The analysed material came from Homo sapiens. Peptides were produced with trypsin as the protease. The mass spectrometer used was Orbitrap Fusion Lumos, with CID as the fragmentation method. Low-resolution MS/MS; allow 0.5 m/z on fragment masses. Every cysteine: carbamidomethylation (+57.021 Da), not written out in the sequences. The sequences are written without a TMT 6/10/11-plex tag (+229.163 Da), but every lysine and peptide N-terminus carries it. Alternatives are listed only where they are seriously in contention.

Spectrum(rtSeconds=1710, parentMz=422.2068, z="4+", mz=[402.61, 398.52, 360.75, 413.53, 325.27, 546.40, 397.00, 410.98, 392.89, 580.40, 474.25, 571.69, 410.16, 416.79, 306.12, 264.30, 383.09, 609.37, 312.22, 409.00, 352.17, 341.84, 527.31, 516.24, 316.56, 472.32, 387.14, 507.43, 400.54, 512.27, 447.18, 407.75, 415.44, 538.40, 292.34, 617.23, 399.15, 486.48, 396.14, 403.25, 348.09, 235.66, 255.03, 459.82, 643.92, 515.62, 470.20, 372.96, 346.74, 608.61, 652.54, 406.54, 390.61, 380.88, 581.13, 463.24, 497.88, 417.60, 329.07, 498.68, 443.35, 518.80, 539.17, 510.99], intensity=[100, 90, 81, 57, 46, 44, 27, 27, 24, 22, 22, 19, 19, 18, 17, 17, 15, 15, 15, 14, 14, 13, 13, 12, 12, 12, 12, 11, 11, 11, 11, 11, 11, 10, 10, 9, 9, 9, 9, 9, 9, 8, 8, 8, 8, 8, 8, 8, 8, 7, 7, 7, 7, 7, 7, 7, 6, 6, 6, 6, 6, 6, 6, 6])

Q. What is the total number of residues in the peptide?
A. Number of residues: 13.

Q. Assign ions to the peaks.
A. 312.22 -> y2 +HR; 383.09 -> y3 +A; 470.20 -> y4 +S; 527.31 -> y5 +G; 538.40 -> y10^2+; 474.25 -> b2 +ML; 341.84 -> b4^2+ +HA; 472.32 -> b6^2+ +CT; 580.40 -> b8^2+ +SE

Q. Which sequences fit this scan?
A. MLHACTSEGSAHR, 0.99

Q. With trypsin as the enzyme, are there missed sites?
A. None.

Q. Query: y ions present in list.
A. y2, y3, y4, y5 and y10.

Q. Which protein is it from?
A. Hepatocyte growth factor activator serine protease (HGFAC, Q04756), residues 118 to 130.

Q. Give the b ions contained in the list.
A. b2, b4, b6 and b8.